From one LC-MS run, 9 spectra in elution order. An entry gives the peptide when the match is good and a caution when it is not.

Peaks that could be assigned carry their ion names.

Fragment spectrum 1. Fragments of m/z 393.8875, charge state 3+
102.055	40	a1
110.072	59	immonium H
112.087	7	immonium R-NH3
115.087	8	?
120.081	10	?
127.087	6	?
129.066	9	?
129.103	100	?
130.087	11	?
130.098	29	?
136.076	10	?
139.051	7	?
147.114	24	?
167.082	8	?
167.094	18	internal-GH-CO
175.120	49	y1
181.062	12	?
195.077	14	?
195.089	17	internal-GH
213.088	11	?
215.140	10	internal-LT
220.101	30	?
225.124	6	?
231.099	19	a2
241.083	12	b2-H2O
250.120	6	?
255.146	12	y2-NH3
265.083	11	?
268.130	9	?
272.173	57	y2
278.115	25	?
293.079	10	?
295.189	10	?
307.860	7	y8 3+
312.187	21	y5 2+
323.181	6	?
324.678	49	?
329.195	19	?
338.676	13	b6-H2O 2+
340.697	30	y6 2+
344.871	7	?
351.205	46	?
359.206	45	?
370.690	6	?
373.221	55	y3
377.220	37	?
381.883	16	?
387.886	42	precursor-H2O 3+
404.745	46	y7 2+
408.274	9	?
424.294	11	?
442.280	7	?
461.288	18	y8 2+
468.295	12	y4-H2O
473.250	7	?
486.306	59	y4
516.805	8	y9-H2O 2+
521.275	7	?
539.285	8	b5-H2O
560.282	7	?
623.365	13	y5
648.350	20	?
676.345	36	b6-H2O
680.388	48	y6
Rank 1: EELKGHLTPR
Probability correct: 0.99
Modified residues: none; Molecular formula: C51H86N16O16; Calculated mass: 1178.6408 Da; Share of listed intensity explained: 52%; Cleavages seen: 8 of 9; Measured neutral mass: 1178.641 Da

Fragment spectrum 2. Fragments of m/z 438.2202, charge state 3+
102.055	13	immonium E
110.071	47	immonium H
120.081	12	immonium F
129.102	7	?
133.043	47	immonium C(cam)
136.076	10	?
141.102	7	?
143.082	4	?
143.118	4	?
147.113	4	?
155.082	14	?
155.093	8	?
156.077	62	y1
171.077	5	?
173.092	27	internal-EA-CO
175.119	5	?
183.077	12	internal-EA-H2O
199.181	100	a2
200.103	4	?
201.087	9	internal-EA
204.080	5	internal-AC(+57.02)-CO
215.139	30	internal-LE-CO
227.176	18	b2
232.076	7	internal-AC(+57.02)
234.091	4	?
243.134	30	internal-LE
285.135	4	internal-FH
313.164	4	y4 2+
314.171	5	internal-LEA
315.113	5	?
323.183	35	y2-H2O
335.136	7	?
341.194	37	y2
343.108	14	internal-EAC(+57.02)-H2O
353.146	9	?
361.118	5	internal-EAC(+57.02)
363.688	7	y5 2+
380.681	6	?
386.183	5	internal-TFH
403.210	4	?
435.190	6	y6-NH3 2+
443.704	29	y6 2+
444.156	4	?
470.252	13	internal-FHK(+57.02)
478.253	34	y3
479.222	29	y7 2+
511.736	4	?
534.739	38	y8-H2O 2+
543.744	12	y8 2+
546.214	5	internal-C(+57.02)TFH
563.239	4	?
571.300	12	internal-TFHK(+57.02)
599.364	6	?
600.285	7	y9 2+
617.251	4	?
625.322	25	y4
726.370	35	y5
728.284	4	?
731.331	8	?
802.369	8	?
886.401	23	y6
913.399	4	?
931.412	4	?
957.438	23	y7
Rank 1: LLEAC(+57.02)TFHK(+57.02)H
Probability correct: 0.90
Modified residues: carbamidomethylation on C5 and carbamidomethylation on K9; Molecular formula: C58H89N17O16S; Calculated mass: 1311.6394 Da; Share of listed intensity explained: 84%; Cleavages seen: 9 of 9; Measured neutral mass: 1311.639 Da

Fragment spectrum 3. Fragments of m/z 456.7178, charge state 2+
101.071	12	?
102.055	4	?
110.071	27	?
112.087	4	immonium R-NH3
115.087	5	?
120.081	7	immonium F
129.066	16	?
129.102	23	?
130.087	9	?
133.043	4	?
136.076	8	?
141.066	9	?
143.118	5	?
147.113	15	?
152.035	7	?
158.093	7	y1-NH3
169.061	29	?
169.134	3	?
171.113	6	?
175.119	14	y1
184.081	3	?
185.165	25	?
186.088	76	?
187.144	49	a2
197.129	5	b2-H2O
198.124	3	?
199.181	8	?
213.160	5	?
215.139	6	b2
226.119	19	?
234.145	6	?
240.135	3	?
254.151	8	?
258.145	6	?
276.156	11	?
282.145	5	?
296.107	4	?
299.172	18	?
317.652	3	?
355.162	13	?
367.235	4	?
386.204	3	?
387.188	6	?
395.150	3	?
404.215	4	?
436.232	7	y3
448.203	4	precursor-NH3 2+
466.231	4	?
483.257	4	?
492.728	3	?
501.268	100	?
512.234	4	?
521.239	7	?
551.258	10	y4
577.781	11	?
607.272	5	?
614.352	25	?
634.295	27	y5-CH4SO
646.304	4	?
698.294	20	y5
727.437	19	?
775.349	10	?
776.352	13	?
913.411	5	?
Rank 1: TLM(+15.99)DNFR
Probability correct: 0.70
Measured neutral mass: 911.421 Da

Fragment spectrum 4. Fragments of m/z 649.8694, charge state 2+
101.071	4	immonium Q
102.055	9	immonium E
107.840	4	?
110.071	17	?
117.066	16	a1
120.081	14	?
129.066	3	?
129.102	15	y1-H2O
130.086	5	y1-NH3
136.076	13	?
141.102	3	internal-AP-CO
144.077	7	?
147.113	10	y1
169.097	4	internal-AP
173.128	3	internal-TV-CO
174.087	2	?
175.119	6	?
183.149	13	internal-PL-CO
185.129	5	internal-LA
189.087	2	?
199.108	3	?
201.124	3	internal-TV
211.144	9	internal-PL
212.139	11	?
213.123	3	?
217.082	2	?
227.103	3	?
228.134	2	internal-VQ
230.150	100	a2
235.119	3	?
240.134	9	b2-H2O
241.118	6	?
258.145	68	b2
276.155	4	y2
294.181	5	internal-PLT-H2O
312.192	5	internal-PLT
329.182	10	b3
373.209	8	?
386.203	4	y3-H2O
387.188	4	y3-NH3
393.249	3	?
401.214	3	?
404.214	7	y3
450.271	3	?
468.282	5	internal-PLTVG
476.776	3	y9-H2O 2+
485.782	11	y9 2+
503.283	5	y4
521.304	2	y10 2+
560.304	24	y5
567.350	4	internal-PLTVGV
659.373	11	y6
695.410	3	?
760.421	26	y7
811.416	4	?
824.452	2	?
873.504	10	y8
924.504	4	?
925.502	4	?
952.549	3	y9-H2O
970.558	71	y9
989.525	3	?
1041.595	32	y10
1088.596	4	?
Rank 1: (+57.02)-SLAPLTVGVQEK
Probability correct: 0.55
Measured neutral mass: 1297.724 Da

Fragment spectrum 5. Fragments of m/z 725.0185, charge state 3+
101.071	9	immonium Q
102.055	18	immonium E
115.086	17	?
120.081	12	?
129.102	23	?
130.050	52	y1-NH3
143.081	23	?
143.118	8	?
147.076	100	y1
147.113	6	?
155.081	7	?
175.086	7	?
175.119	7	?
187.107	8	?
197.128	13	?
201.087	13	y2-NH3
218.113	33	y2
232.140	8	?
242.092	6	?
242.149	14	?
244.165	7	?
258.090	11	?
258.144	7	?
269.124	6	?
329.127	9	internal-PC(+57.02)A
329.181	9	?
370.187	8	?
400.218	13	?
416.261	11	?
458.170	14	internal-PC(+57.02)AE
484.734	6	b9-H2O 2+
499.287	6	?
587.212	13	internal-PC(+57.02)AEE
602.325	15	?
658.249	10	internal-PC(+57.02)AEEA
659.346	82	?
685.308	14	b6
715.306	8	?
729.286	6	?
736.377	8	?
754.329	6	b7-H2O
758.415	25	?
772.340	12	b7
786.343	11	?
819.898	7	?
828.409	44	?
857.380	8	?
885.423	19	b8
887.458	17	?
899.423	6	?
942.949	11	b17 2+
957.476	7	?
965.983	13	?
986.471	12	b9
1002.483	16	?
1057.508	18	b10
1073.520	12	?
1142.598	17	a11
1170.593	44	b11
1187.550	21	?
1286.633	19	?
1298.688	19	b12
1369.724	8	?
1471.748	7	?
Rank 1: C(+57.02)RGQ(-17.03)SISITAIKPC(+57.02)AEEAAQ
Probability correct: 0.70
Measured neutral mass: 2172.034 Da

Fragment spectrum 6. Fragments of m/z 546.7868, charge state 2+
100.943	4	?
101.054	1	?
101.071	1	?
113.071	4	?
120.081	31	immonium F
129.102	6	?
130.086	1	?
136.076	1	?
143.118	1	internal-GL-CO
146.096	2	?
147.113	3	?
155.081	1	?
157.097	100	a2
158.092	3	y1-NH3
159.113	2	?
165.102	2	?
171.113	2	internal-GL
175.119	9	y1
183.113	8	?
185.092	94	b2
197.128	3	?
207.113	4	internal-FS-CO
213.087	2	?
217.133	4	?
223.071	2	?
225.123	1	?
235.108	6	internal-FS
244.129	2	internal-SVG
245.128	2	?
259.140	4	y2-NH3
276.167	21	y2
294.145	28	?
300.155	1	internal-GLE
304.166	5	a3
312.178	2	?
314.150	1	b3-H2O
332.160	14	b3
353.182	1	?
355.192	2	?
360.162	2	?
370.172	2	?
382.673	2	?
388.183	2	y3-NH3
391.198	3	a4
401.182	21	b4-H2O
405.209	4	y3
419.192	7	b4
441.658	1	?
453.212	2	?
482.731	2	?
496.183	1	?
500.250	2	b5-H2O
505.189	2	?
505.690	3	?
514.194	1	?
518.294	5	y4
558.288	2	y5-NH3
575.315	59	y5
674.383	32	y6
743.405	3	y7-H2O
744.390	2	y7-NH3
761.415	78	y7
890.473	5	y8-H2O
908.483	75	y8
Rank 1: (+26.02)-SAFSVGLETR
Probability correct: 0.80
Measured neutral mass: 1091.559 Da

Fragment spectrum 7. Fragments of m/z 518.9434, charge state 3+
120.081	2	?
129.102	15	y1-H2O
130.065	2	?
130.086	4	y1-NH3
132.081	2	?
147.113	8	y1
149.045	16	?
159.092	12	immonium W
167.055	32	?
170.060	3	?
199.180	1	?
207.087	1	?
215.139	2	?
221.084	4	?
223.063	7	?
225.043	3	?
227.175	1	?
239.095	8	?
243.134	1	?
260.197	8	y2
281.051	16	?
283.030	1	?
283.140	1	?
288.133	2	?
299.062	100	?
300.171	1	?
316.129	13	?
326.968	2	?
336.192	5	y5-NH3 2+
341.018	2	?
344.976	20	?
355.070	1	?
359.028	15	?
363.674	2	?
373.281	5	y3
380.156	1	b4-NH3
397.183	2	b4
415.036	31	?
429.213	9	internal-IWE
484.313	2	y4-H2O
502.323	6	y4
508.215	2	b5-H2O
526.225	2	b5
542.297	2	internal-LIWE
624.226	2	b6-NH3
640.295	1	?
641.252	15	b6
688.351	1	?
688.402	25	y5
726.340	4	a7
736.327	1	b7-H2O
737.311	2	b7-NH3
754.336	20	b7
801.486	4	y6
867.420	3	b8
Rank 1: N(-17.03)NGKEDLIWEILK
Probability correct: 0.35
Other contenders: NN(-17.03)GKEDLIWEILK 0.35
Positional isomers that this scan does not fully resolve.
Measured neutral mass: 1553.808 Da

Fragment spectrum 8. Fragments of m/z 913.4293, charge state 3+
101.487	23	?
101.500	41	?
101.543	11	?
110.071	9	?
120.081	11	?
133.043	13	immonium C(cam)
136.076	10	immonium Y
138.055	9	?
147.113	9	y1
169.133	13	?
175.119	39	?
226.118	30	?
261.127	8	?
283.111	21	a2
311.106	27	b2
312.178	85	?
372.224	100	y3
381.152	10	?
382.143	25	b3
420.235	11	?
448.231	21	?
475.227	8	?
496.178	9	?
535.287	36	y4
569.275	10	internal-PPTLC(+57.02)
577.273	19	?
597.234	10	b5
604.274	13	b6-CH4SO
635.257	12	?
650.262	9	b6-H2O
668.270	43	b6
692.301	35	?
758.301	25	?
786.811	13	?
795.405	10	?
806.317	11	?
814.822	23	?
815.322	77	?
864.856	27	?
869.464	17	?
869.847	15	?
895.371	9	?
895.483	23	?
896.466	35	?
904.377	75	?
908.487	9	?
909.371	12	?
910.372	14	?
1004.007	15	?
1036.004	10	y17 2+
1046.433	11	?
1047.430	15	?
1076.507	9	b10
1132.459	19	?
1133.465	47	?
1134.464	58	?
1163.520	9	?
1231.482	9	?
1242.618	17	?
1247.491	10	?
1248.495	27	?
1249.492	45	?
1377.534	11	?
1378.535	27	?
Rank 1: M(+15.99)YASQAPPTLC(+57.02)LM(+31.99)GNYLMIYPQK
Probability correct: 0.20
Other contenders: M(+15.99)YASQAPPTLC(+57.02)LMGNYLM(+31.99)IYPQK 0.15
Positional isomers that this scan does not fully resolve.
Measured neutral mass: 2737.266 Da

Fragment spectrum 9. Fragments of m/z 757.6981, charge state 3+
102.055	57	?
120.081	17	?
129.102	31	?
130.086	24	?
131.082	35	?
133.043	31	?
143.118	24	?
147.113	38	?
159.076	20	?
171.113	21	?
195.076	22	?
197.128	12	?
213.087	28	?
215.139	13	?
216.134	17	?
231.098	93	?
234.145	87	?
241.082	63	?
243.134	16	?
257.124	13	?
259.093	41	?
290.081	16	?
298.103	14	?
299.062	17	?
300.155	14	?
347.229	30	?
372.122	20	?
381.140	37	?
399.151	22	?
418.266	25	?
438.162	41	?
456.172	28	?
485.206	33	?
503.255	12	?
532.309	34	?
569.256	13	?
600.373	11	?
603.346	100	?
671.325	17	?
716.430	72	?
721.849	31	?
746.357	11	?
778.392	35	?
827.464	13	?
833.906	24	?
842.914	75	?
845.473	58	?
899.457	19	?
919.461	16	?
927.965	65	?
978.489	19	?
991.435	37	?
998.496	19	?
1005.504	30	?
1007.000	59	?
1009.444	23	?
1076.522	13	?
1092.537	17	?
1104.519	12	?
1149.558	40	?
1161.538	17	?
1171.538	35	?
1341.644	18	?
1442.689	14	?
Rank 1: no peptide assigned
Measured neutral mass: 2270.072 Da

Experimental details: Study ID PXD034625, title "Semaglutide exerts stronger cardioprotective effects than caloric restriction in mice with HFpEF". Organism of origin: Mus musculus. Sample conditions: material: blood plasma. The proteins had been digested by trypsin. Ions fragmented via HCD.